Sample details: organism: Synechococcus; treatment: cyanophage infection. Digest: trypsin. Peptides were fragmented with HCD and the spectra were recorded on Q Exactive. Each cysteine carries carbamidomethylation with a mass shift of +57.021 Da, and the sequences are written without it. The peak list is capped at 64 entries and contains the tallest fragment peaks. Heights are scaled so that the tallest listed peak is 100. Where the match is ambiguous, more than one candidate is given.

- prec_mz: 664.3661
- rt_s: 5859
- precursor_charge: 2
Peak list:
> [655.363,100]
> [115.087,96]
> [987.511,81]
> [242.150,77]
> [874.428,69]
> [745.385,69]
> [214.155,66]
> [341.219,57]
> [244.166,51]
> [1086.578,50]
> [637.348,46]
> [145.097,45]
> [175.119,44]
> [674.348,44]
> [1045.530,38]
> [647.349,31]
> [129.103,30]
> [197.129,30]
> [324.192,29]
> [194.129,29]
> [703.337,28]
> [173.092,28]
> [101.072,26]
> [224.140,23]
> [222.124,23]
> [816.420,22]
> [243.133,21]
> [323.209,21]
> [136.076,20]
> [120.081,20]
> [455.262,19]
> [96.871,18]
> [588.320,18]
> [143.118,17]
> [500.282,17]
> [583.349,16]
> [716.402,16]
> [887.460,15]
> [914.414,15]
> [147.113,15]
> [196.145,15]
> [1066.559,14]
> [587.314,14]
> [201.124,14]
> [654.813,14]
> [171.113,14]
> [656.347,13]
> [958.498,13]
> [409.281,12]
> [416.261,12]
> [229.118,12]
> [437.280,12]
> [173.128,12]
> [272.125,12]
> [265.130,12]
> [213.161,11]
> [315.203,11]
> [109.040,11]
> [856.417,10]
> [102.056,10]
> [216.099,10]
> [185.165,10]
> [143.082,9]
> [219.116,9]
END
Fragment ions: 101.072 = a1 | 102.056 = imm(E) | 115.087 = AA-CO internal | 129.103 = y1-H2O | 143.082 = AA internal | 147.113 = y1 | 185.165 = LV-CO internal | 213.161 = LV internal | 214.155 = a2 | 224.140 = b2-H2O | 242.150 = b2 | 243.133 = LE internal | 244.166 = y2 | 315.203 = y3 | 323.209 = b3-H2O | 324.192 = b3-NH3 | 341.219 = b3 | 437.280 = b4-NH3 | 500.282 = y6 | 583.349 = b5 | 587.314 = y7 | 655.363 = precursor-H2O²⁺ | 674.348 = y8 | 745.385 = y9 | 856.417 = y10-H2O | 874.428 = y10 | 987.511 = y11 | 1066.559 = b12-H2O | 1086.578 = y12
Top hit: QLVLEASSGGAAPK [0.99]
Elemental formula: C57H98N16O20; Calculated mass: 1326.7143 Da; Share of listed intensity explained: 60%; Observed mass: 1326.718 Da